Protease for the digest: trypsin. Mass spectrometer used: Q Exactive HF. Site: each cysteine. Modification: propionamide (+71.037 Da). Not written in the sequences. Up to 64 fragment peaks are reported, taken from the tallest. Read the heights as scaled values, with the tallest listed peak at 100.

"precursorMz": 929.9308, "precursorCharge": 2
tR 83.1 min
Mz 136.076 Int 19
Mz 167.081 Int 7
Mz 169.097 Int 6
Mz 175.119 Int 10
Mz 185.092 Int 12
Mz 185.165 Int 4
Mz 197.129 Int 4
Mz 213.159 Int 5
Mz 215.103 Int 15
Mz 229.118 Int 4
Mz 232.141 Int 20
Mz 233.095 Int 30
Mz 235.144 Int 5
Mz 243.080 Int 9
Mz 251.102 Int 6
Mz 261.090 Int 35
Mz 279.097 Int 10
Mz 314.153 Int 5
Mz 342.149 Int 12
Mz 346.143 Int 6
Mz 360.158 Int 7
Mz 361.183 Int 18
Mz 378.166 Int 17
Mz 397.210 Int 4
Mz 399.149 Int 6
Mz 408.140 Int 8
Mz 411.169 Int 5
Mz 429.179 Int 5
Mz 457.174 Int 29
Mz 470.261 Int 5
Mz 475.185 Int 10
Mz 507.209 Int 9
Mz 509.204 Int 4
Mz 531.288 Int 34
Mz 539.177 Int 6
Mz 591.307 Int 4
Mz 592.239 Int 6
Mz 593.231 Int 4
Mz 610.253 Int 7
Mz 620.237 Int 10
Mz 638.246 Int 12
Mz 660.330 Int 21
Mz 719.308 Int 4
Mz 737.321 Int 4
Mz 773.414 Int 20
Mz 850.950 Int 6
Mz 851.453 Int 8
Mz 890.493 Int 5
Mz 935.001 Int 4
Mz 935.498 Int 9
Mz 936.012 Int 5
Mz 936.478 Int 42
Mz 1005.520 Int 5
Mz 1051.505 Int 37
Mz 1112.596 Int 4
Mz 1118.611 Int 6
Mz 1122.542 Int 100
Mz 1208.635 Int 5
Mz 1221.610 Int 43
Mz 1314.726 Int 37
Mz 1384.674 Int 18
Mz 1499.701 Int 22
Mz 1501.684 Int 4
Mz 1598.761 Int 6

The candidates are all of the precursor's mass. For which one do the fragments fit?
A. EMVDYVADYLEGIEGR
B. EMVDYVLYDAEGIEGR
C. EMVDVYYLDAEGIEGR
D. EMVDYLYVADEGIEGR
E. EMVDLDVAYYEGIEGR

A fits best.

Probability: 99%
Explained peaks:
136.08: imm. Y
175.12: y1
215.10: internal VD
232.14: y2
233.10: a2
243.08: b2-H2O
251.10: internal DY-CO
261.09: b2
279.10: internal DY
342.15: b3-H2O
346.14: internal MVD
360.16: b3
361.18: y3
378.17: internal VDY
457.17: b4-H2O
475.19: b4
509.20: internal MVDY
531.29: y5
610.25: a5
620.24: b5-H2O
638.25: b5
660.33: y6
719.31: b6-H2O
737.32: b6
773.41: y7
936.48: y8
1051.51: y9
1122.54: y10
1221.61: y11
1384.67: y12
1499.70: y13
1598.76: y14